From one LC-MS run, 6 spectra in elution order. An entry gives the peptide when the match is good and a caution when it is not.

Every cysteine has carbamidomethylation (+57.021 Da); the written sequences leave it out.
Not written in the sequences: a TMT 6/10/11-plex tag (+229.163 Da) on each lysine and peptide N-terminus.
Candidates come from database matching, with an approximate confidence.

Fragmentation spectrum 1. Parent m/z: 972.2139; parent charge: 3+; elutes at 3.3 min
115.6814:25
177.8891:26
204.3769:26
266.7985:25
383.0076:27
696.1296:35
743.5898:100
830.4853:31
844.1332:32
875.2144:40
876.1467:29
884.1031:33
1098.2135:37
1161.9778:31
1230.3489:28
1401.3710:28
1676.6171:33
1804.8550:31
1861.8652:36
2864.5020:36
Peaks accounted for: none
Best candidate: unidentified

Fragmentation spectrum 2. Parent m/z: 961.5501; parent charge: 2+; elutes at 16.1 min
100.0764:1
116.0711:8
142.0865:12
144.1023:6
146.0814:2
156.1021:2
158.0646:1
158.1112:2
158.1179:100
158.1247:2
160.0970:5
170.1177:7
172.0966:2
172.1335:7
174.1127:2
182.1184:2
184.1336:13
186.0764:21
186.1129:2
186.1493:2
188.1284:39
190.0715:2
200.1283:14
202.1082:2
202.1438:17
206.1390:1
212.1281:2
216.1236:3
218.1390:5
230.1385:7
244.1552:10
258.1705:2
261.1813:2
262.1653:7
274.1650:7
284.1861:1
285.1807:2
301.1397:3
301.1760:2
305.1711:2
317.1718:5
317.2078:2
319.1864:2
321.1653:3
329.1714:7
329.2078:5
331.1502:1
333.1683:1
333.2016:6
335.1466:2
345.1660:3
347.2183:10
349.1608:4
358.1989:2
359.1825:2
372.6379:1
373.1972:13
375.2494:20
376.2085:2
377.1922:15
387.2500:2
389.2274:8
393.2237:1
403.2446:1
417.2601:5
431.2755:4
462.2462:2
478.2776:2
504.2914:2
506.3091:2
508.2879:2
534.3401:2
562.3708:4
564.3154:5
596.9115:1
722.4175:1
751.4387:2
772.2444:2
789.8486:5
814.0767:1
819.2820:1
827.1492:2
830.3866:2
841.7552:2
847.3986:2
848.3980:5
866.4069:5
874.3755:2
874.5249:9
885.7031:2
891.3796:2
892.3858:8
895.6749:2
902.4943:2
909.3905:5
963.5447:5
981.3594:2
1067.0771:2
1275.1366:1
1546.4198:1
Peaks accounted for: none
Best candidate: unidentified

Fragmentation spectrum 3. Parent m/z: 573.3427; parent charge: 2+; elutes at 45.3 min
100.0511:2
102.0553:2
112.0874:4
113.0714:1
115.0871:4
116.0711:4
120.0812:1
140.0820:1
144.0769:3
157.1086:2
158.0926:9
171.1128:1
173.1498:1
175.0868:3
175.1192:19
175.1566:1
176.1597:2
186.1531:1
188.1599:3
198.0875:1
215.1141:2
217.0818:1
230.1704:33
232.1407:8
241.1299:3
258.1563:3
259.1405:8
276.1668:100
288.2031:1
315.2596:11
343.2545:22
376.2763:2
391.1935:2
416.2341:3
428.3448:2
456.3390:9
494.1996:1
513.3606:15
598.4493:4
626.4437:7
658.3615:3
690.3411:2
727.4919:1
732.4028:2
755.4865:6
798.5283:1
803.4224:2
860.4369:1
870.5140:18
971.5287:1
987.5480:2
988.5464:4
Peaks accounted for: none
Best candidate: none found

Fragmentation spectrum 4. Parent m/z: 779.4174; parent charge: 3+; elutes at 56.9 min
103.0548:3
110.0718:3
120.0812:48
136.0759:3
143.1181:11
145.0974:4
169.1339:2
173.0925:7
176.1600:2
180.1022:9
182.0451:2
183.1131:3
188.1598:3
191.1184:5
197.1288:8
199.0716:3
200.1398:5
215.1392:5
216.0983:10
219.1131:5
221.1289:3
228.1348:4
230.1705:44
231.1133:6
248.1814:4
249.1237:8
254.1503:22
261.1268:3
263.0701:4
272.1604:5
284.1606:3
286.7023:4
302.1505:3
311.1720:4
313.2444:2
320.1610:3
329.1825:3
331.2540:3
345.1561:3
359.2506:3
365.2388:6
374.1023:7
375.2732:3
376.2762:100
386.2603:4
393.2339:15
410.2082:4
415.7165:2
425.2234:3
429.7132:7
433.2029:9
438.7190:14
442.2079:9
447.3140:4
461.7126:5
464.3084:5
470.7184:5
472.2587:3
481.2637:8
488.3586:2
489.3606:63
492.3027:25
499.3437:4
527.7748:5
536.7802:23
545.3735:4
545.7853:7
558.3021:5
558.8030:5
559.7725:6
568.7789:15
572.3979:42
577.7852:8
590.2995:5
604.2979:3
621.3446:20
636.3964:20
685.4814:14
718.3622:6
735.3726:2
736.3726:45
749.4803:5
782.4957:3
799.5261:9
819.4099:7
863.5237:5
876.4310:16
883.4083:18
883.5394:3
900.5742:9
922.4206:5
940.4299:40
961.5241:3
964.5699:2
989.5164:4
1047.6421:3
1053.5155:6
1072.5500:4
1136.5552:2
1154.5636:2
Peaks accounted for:
y1 +K 376.28
y2 +I 489.36
y3 +M[+15.9949] 636.40
y4 +L 749.48
y5 +N 863.52
y6 +T 964.57
b1 +Y 393.23
b2 +V 492.30
b3 +E 621.34
b4 +D 736.37
b5 +M[+15.9949] 883.41
b6 +G 940.43
b7 +L 1053.52
b8 +T 1154.56
y1-NH3 359.25
y3-CH4SO 572.40
y4-CH4SO 685.48
y5-CH4SO 799.53
y6-CH4SO 900.57
y7-CH4SO 1047.64
b4-H2O 718.36
b5-CH4SO 819.41
b6-CH4SO 876.43
b6-H2O 922.42
b7-CH4SO 989.52
b8-H2O 1136.56
a1 365.24
a2 464.31
internal-TA-CO 145.10
internal-TA 173.09
internal-AF-CO 191.12
internal-LT-H2O 197.13
internal-NL-CO 200.14
internal-LT 215.14
internal-TN 216.10
internal-AF 219.11
internal-FT-CO 221.13
internal-NL 228.13
internal-FT-H2O 231.11
internal-FT 249.12
internal-GLT-H2O 254.15
internal-LM[+15.9949] 261.13
internal-DM[+15.9949] 263.07
internal-GLT 272.16
internal-TAF-H2O 302.15
internal-TNL-H2O 311.17
internal-TAF 320.16
internal-TNL 329.18
immonium F 120.08
immonium Y 136.08
whole tag 230.17
Best candidate: YVEDM[+15.9949]GLTAFTNLM[+15.9949]IK
Probability: 99%
Formula: C99[13C]8H172N20[15N]2O31S2; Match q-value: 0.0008; Protein: Murinoglobulin-1 (Mug1, P28665); Species: Mus musculus; Order not shown by the fragments: A9-F10

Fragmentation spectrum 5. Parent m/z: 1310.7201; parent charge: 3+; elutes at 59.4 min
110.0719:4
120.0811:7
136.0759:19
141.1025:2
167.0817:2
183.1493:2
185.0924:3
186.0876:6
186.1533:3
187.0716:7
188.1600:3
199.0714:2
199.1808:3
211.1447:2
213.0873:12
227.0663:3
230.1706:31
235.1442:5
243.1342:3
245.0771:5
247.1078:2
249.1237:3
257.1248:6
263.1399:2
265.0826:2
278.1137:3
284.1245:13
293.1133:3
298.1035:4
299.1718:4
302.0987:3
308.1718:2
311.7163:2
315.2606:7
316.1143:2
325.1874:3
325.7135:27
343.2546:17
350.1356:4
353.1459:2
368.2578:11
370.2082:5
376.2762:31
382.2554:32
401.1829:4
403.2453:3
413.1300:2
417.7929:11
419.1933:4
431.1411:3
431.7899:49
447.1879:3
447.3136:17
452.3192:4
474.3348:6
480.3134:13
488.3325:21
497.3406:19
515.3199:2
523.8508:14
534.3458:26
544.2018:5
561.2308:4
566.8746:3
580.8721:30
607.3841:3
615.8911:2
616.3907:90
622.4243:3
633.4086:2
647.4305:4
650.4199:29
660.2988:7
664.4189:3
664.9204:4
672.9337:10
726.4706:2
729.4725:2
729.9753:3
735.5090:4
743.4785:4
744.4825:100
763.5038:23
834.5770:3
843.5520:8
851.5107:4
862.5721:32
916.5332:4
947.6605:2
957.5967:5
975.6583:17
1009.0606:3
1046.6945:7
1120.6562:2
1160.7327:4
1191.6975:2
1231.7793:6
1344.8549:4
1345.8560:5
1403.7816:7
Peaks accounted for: none
Best candidate: not identified

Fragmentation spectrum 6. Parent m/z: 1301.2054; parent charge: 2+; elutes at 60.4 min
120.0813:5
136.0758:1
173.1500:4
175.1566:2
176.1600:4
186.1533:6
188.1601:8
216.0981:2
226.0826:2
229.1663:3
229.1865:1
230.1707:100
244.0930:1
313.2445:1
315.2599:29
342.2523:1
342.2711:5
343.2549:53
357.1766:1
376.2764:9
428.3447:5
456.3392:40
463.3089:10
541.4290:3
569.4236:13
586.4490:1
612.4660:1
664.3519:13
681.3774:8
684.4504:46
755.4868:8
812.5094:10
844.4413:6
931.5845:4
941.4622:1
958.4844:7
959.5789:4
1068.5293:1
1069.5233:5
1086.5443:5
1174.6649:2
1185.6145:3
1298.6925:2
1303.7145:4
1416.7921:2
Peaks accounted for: none
Best candidate: unidentified

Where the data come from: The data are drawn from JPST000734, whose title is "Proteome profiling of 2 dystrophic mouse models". The sample was taken from Mus musculus. Conditions of this sample: strain: C57BL/6 background; material: tibialis anterior muscle; health: mixed: healthy and Duchenne muscular dystrophy models; multiplexed genotypes: wild type, mdx, mdx52 (3 mice each); fraction: IEF fraction 36. The proteins were cleaved with trypsin. The mass spectrometer used was Q Exactive, with HCD as the fragmentation method.